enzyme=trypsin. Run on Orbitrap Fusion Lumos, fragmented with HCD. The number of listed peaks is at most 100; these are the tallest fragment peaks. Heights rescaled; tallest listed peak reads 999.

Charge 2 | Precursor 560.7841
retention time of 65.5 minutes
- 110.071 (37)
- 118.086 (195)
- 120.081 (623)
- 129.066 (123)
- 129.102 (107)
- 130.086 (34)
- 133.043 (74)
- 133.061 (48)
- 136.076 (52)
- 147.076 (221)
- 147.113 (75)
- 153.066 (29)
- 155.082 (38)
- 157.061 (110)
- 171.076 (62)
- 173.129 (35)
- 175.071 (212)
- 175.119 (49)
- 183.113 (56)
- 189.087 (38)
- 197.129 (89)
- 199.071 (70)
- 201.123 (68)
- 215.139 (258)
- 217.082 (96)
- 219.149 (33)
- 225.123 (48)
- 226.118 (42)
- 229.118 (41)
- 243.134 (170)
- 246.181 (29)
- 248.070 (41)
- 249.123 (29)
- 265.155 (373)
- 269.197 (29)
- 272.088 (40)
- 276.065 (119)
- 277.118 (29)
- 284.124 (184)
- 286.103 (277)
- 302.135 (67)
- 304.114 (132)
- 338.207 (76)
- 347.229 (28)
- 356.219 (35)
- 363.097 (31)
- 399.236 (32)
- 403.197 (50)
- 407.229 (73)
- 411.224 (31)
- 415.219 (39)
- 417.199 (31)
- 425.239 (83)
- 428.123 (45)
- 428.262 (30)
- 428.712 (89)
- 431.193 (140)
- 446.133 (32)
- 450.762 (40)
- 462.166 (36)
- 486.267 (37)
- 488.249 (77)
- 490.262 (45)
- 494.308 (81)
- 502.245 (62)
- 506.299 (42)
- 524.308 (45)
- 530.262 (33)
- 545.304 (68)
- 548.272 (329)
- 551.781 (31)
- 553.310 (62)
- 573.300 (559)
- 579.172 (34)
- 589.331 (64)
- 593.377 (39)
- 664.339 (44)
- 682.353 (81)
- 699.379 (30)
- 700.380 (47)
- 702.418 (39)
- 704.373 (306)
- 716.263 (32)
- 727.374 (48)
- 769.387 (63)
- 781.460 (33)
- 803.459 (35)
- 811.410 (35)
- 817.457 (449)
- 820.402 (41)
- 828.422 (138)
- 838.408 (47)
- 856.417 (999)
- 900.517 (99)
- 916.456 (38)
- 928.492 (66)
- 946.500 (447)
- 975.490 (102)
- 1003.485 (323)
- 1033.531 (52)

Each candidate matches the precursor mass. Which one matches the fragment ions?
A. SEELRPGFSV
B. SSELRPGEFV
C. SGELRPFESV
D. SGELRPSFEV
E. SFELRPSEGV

B, that is, SSELRPGEFV. Matched b and y fragment ions: 7 for A, 16 for B, 5 for C, 5 for D and 4 for E.

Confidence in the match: 0.99
Peak identities: 118.09: y_1, 120.08: imm(F), 147.08: a_2, 155.08: internal PG, 157.06: b_2-H2O, 175.07: b_2, 189.09: internal SE-CO, 199.07: internal SE-H2O, 215.14: internal EL-CO, 217.08: internal SE, 225.12: internal EL-H2O, 243.13: internal EL, 249.12: internal EF-CO, 265.16: y_2, 277.12: internal EF, 284.12: internal PGE, 286.10: b_3-H2O, 304.11: b_3, 399.24: internal ELR, 417.20: b_4, 428.71: b_8^2+, 431.19: internal PGEF, 486.27: internal SELR, 502.25: b_9^2+, 530.26: y_5-H2O, 545.30: a_5, 548.27: y_5, 551.78: p-H2O^2+, 573.30: b_5, 699.38: a_7, 704.37: y_6, 727.37: b_7, 817.46: y_7, 828.42: a_8, 838.41: b_8-H2O, 856.42: b_8, 928.49: y_8-H2O, 946.50: y_8, 975.49: a_9, 1003.49: b_9, 1033.53: y_9